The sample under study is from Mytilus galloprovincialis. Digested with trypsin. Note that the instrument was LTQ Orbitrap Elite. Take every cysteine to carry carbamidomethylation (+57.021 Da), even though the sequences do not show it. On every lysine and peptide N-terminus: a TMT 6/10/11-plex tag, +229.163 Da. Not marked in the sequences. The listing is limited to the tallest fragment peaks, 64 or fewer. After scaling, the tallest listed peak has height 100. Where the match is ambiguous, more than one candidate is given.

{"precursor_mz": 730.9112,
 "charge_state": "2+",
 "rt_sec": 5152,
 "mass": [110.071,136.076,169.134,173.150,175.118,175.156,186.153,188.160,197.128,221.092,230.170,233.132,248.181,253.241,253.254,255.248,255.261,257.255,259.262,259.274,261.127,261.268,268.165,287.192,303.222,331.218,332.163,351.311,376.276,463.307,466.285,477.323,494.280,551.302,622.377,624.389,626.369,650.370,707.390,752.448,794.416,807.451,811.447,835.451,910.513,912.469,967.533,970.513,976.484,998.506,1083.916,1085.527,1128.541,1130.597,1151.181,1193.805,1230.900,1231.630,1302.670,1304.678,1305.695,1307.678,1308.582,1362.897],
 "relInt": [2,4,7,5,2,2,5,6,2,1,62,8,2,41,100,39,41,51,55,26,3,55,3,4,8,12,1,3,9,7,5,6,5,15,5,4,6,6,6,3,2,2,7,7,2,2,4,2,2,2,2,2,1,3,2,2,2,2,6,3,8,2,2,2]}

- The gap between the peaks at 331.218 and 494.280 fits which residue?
  Gap 163.062: tyrosine (Y), residue mass 163.063.

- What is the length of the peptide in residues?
  It has 9 residues.

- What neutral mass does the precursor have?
  1459.808 Da, i.e. (m/z − 1.00728) × 2.

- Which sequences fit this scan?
  TYGVGQYSK
ID confidence: firm, 99%
Also possible: nothing close

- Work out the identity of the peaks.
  {"376.28": "y1", "463.31": "y2", "626.37": "y3", "811.45": "y5", "910.51": "y6", "967.53": "y7", "1130.60": "y8", "331.22": "b1", "494.28": "b2", "551.30": "b3", "650.37": "b4", "707.39": "b5", "835.45": "b6", "998.51": "b7", "794.42": "y5-NH3", "303.22": "a1", "466.29": "a2", "622.38": "a4", "807.45": "a6", "970.51": "a7", "136.08": "imm. Y", "230.17": "whole tag"}

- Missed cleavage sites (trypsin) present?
  It has none.

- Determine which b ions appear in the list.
  b1, b2, b3, b4, b5, b6 and b7.